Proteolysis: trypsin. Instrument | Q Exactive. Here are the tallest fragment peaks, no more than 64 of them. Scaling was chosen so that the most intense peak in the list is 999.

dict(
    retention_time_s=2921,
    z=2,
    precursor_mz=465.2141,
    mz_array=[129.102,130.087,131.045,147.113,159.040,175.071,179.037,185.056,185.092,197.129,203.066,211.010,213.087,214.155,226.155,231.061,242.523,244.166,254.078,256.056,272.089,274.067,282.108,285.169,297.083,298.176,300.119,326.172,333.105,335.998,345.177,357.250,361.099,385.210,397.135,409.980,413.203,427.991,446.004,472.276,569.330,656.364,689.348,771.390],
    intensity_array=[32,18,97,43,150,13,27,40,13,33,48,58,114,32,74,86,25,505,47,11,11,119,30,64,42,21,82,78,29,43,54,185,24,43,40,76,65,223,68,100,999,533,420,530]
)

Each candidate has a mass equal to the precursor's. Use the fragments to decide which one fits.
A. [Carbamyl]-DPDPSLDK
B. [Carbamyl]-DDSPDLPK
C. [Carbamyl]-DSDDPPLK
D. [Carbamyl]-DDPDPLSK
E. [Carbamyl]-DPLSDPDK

B fits best. Matched b and y ions: 3 for A, 11 for B, 7 for C, 5 for D and 3 for E.

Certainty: 90%
Assignments:
* 129.102 = y1-H2O
* 130.087 = y1-NH3
* 131.045 = a1
* 147.113 = y1
* 159.040 = b1
* 175.071 = int DS-CO
* 185.056 = int DS-H2O
* 185.092 = int SP
* 203.066 = int DS
* 213.087 = int PD
* 226.155 = y2-H2O
* 244.166 = y2
* 256.056 = b2-H2O
* 274.067 = b2
* 282.108 = int DSP-H2O
* 285.169 = y5(2+)
* 300.119 = int DSP
* 326.172 = int PDL
* 333.105 = a3
* 357.250 = y3
* 361.099 = b3
* 413.203 = int SPDL
* 472.276 = y4
* 569.330 = y5
* 656.364 = y6
* 771.390 = y7